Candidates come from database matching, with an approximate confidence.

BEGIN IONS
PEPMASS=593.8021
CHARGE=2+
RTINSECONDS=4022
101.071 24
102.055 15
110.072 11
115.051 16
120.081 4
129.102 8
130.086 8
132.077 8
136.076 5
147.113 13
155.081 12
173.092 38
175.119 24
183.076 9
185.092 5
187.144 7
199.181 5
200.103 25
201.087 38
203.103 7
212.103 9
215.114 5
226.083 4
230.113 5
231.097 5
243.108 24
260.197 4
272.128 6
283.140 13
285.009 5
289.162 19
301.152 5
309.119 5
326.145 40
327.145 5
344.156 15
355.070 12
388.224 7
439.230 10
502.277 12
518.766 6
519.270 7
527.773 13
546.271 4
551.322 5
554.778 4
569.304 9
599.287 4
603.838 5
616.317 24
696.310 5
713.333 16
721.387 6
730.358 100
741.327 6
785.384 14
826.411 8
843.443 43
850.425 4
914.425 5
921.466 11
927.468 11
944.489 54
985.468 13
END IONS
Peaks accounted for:
175.12: y1+ +R
289.16: y2+ +N
502.28: y4+ +NV
616.32: y5+ +N
730.36: y6+ +N
843.44: y7+ +L
944.49: y8+ +T
115.05: b1+ +(carb)-A
243.11: b2+ +Q
344.16: b3+ +T
599.29: y5-NH3+
713.33: y6-NH3+
826.41: y7-NH3+
927.47: y8-NH3+
527.77: y9-H2O++
226.08: b2-NH3+
326.15: b3-H2O+
439.23: b4-H2O+
215.11: a2+
212.10: internal-QT-H2O
230.11: internal-QT
101.07: immonium Q
Peptide candidates: {"(carb)-AQTLNNNVNR": 0.99}
Modifications: carbamylation on the N-terminus | Chemical formula: C46H79N19O18 | Calculated mass: 1185.5850 Da | Cleavages seen: 8 of 9 | Protein match: Laminin subunit alpha-3 (LAMA3, Q16787) | Stretches of unproven order: N7-V8

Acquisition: Sample species: Homo sapiens. Experimental condition: material: cell line; strain: SNU119. The digest was prepared with trypsin. Dissociation method: HCD.